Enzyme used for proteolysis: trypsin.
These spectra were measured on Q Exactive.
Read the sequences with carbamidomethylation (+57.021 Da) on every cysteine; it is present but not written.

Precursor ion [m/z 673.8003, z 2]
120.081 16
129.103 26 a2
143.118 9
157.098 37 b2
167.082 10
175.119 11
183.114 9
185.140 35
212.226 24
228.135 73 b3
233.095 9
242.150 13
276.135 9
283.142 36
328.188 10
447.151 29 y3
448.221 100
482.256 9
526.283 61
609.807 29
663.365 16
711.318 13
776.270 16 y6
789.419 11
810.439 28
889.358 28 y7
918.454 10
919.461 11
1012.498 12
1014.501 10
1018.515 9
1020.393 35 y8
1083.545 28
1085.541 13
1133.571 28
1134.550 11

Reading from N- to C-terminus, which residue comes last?
C, that is, cysteine.

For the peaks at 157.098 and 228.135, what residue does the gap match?
The step is 71.037; alanine (A) has residue mass 71.037 and matches it.

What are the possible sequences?
GVAVMIEAEHMC
Confidence: near certain

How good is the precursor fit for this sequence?
The theoretical value, m/z 673.7987, yields a relative error of +2.4 ppm.